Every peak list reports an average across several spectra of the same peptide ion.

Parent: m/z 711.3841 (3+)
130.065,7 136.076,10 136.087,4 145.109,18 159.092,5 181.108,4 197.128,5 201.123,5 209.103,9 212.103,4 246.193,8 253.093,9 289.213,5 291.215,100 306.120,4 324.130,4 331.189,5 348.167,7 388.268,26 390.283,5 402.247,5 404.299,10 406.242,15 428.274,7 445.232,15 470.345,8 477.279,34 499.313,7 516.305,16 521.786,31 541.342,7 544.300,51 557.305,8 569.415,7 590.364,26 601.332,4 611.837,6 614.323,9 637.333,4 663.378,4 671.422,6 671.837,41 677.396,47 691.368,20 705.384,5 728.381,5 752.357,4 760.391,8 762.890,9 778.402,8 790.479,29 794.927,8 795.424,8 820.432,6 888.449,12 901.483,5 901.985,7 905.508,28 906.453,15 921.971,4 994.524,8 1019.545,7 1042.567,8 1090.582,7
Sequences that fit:
1. (itraq4)-WNVFSQIAHDLSLADK(itraq4)	0.99
Modifications: an iTRAQ 4-plex tag on the N-terminus and an iTRAQ 4-plex tag on K16
Explained intensity: 79%
Cleavages seen: 15 of 15
Fragment matches:
130.065,7 [unknown] 136.076,10 [unknown] 136.087,4 [unknown] 145.109,18 [intact tag] 159.092,5 [W immonium] 181.108,4 [internal AH-CO] 197.128,5 [unknown] 201.123,5 [internal LS] 209.103,9 [internal AH] 212.103,4 [unknown] 246.193,8 [unknown] 253.093,9 [internal HD] 289.213,5 [unknown] 291.215,100 [y1] 306.120,4 [unknown] 324.130,4 [internal AHD] 331.189,5 [b1] 348.167,7 [unknown] 388.268,26 [unknown] 390.283,5 [unknown] 402.247,5 [unknown] 404.299,10 [unknown] 406.242,15 [y2] 428.274,7 [unknown] 445.232,15 [b2] 470.345,8 [unknown] 477.279,34 [y3] 499.313,7 [unknown] 516.305,16 [a3] 521.786,31 [y8++] 541.342,7 [unknown] 544.300,51 [b3] 557.305,8 [y9++] 569.415,7 [unknown] 590.364,26 [y4] 601.332,4 [y15+++] 611.837,6 [unknown] 614.323,9 [b9++] 637.333,4 [unknown] 663.378,4 [a4] 671.422,6 [unknown] 671.837,41 [b10++] 677.396,47 [y5] 691.368,20 [b4] 705.384,5 [p-H2O+++] 728.381,5 [b11++] 752.357,4 [unknown] 760.391,8 [b5-H2O] 762.890,9 [b12-H2O++] 778.402,8 [b5] 790.479,29 [y6] 794.927,8 [y13++] 795.424,8 [y13++ iso1] 820.432,6 [unknown] 888.449,12 [b6-H2O] 901.483,5 [y15++] 901.985,7 [y15++ iso1] 905.508,28 [y7] 906.453,15 [b6] 921.971,4 [unknown] 994.524,8 [unknown] 1019.545,7 [b7] 1042.567,8 [y8] 1090.582,7 [b8]

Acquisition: The sample under study is from Plasmodium falciparum. Peptide fragmentation: HCD.